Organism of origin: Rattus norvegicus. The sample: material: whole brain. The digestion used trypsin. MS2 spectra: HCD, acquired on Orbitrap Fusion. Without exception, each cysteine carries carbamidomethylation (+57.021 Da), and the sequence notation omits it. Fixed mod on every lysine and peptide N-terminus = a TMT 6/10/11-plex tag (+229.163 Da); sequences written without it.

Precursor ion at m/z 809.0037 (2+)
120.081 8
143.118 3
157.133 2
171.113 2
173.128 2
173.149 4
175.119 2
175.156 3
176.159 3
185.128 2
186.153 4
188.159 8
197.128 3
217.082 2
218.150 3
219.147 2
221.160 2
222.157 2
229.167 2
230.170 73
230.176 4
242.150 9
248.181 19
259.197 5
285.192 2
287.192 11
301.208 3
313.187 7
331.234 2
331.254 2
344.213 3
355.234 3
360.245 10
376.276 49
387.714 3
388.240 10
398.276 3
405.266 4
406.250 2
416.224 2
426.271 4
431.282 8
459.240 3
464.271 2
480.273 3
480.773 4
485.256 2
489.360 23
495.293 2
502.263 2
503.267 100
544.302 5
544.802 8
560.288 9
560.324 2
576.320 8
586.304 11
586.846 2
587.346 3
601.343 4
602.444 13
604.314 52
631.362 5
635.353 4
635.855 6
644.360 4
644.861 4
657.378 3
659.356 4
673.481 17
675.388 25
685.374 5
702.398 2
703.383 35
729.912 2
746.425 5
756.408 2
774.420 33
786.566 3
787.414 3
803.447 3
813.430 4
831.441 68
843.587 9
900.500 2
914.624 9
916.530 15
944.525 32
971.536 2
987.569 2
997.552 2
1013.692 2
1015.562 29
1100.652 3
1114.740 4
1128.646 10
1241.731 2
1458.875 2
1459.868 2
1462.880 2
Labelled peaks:
143.118 → internal VA-CO
157.133 → internal IA-CO
171.113 → internal VA
185.128 → internal IA
217.082 → internal TD
230.170 → intact tag
242.150 → internal AGI
259.197 → a1
287.192 → b1
313.187 → internal AGIA
355.234 → internal GIAL
360.245 → a2
376.276 → y1
388.240 → b2
485.256 → b3-H2O
489.360 → y2
503.267 → b3
576.320 → a4
586.304 → b4-H2O
602.444 → y3
604.314 → b4
673.481 → y4
675.388 → a5
685.374 → b5-H2O
703.383 → b5
746.425 → a6
756.408 → b6-H2O
774.420 → b6
786.566 → y5
803.447 → a7
813.430 → b7-H2O
831.441 → b7
843.587 → y6
914.624 → y7
916.530 → a8
944.525 → b8
987.569 → a9
997.552 → b9-H2O
1013.692 → y8
1015.562 → b9
1100.652 → a10
1114.740 → y9
1128.646 → b10
1241.731 → b11
Hits:
- GTDTVAGIALIK: 99%
Chemical formula: C67[13C]8H131N15[15N]2O21 | Intensity explained: 78% | Cleavages seen: 11 of 11 | Source protein: Nicotinamide phosphoribosyltransferase (Nampt, Q80Z29) | Taxon: Rattus norvegicus